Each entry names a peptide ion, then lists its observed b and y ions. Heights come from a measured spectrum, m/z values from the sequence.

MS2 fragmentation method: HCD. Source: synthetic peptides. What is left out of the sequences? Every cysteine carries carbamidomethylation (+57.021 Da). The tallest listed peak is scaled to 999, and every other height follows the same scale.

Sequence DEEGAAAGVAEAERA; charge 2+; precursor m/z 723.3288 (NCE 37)
802.405 | 999 (y8+);
873.442 | 819 (y9+);
944.480 | 689 (y10+);
245.077 | 679 (b2+);
646.315 | 470 (y6+);
446.236 | 330 (y4+);
1072.538 | 320 (y12+);
246.156 | 220 (y2+);
575.278 | 190 (y5+);
431.141 | 160 (b4+);
745.384 | 150 (y7+);
1015.517 | 150 (y11+);
374.119 | 140 (b3+);
375.199 | 100 (y3+);
502.178 | 100 (b5+);
1201.581 | 80 (y13+);
573.215 | 60 (b6+);
644.252 | 10 (b7+);
701.274 | 10 (b8+)

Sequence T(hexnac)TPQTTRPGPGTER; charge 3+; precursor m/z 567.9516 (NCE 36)
648.836 | 999 (y12++);
713.358 | 370 (y7+);
175.119 | 310 (y1+);
536.281 | 190 (y10++);
600.310 | 180 (y11++);
699.360 | 80 (y13++);
435.233 | 60 (y8++);
1296.666 | 60 (y12+);
485.757 | 50 (y9++);
559.283 | 20 (y5+);
616.305 | 20 (y6+);
869.459 | 20 (y8+);
1297.638 | 20 (b11+)

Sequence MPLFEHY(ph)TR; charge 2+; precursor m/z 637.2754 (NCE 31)
571.755 | 999 (y8++);
932.366 | 589 (y6+);
656.255 | 360 (y4+);
1045.450 | 340 (y7+);
342.185 | 290 (b3+);
523.229 | 240 (y7++);
466.687 | 230 (y6++);
785.298 | 170 (y5+);
1142.503 | 170 (y8+);
519.196 | 130 (y3+);
229.101 | 80 (b2+);
175.119 | 70 (y1+);
276.167 | 50 (y2+);
328.631 | 40 (y4++);
489.253 | 40 (b4+);
618.296 | 30 (b5+);
393.153 | 20 (y5++)

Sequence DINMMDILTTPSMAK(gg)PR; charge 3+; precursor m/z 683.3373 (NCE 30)
900.472 | 999 (y7+);
450.740 | 500 (y7++);
343.161 | 320 (b3+);
229.118 | 300 (b2+);
1102.567 | 290 (y9+);
1001.520 | 240 (y8+);
803.419 | 170 (y6+);
272.172 | 150 (y2+);
585.347 | 150 (y4+);
716.387 | 130 (y5+);
1215.651 | 120 (y10+);
605.242 | 100 (b5+);
501.263 | 90 (y8++);
514.310 | 90 (y3+);
474.202 | 80 (b4+);
720.269 | 50 (b6+);
833.353 | 50 (b7+);
175.119 | 30 (y1+);
608.329 | 30 (y10++);
946.437 | 20 (b8+);
1443.762 | 20 (y12+);
910.447 | 10 (y15++);
1328.735 | 10 (y11+)